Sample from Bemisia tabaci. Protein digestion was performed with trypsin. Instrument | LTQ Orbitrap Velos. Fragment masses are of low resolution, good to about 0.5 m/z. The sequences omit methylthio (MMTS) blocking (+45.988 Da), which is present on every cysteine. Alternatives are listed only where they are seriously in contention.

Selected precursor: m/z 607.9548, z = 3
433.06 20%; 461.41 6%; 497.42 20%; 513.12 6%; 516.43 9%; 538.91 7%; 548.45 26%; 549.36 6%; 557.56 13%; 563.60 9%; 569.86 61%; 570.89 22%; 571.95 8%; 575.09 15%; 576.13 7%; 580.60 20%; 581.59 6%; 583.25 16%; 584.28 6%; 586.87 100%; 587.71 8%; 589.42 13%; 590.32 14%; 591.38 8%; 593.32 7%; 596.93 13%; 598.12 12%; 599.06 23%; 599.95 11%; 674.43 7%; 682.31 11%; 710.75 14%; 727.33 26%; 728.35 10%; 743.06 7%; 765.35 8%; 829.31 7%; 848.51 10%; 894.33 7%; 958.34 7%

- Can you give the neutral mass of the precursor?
  Multiplying (m/z − 1.00728) by 3 gives a neutral mass of 1820.843 Da.

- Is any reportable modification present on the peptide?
  Yes. To report: oxidation on M9.

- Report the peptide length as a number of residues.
  15 amino acid residues.

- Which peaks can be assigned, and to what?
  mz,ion
433.06,b7^2
497.42,b8^2
548.45,y9^2
569.86,y14^3
583.25,y5
584.28,y5 iso1
682.31,y6
727.33,b6
728.35,b6 iso1
743.06,b13^2
829.31,y7
958.34,y8

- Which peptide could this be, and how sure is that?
  DRDQLVHEM[Oxidation]VSTGYR
Assignment confidence: 99%
Other contenders: none close

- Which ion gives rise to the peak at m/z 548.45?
  The ion y9^2 gives the peak at m/z 548.45; it corresponds to the last 9 residues (HEMVSTGYR), charge 2+.

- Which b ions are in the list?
  b6, b7, b8 and b13.

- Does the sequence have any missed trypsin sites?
  Yes; the enzyme missed 1, after R2.

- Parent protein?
  Laminin subunit alpha (BEMITA_LOCUS2320, A0A9P0EZU2), residues 2868 to 2882.